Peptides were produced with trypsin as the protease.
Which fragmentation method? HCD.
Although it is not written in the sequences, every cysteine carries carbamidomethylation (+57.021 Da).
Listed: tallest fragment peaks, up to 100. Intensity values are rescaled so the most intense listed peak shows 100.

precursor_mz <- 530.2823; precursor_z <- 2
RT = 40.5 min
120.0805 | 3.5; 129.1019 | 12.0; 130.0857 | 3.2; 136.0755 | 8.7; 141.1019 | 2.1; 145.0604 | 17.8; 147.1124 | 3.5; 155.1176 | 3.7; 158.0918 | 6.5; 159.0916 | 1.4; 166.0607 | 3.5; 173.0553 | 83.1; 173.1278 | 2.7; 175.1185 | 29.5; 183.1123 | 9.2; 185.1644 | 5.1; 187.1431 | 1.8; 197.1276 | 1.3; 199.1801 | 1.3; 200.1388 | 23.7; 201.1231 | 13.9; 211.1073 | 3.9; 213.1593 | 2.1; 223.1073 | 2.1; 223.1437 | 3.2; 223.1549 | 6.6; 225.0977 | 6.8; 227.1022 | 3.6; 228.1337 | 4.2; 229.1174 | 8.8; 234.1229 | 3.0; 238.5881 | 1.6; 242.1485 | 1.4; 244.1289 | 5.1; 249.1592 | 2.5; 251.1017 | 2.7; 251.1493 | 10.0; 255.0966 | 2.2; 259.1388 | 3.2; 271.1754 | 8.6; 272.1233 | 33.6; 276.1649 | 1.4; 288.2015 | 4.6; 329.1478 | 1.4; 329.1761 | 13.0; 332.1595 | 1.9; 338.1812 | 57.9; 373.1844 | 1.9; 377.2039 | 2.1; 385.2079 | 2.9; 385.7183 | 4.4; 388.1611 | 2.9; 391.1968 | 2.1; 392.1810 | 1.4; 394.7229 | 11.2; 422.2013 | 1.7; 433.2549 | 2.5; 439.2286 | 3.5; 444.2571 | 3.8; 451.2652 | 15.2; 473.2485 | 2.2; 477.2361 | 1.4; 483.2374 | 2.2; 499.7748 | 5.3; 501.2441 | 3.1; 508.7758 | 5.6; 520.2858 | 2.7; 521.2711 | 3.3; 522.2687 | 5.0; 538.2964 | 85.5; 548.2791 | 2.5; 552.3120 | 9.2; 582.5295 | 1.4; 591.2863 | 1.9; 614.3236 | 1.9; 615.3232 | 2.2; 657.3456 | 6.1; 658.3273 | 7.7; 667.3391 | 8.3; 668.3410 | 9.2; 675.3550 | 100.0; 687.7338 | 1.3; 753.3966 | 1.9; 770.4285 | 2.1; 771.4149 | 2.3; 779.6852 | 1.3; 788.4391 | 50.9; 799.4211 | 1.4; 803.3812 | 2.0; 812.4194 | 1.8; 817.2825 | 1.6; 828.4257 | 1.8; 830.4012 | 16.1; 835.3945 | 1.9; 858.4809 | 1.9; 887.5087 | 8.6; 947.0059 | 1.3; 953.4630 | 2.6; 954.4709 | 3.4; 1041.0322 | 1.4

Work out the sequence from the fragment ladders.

The precursor has m/z 530.2823 and charge 2+, which gives a neutral mass of 1058.550 Da.

Start at 19.018 (water plus a proton) and follow the y series from the C-terminus:
y1 175.1185: +156.1007 = R
y2 288.2015: +113.0830 = L/I
y3 451.2652: +163.0637 = Y
y4 538.2964: +87.0312 = S
y5 675.3550: +137.0586 = H
y6 788.4391: +113.0841 = L/I
y7 887.5087: +99.0696 = V
Subtract the last y ion from the whole peptide (MH+): 172.05 = perhaps D + G (order unknown)

With a proton (1.007) as the starting point, the b ladder from the N-terminus reads:
b? 173.0553: +172.0480 = perhaps D + G (order unknown)
b? 272.1233: +99.0680 = V
b? 385.2079: +113.0846 = L/I
b? 522.2687: +137.0608 = H

What the steps support is [172.0480]VLHSYLR; they leave the rest open. Read L as L or I.

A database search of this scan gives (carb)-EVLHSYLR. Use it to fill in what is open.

- (carb)-E: calculated 172.048, observed 172.0480
Total: 1058.551 Da calculated, 1058.550 Da from the precursor.

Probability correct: 99%
Ion assignments:
* 136.0755 = imm(Y)
* 145.0604 = a1
* 158.0918 = y1-NH3
* 173.0553 = b1
* 175.1185 = y1
* 185.1644 = int. VL-CO
* 213.1593 = int. VL
* 223.1073 = int. SY-CO
* 223.1549 = int. LH-CO
* 225.0977 = int. HS
* 244.1289 = a2
* 251.1017 = int. SY
* 251.1493 = int. LH
* 271.1754 = y2-NH3
* 272.1233 = b2
* 288.2015 = y2
* 329.1761 = y5-H2O(2+)
* 338.1812 = y5(2+)
* 385.2079 = b3
* 385.7183 = y6-H2O(2+)
* 388.1611 = int. HSY
* 394.7229 = y6(2+)
* 433.2549 = y3-H2O
* 444.2571 = y7(2+)
* 451.2652 = y3
* 501.2441 = int. LHSY
* 520.2858 = y4-H2O
* 521.2711 = p-H2O(2+)
* 522.2687 = b4
* 538.2964 = y4
* 591.2863 = b5-H2O
* 657.3456 = y5-H2O
* 658.3273 = y5-NH3
* 675.3550 = y5
* 770.4285 = y6-H2O
* 771.4149 = y6-NH3
* 788.4391 = y6
* 887.5087 = y7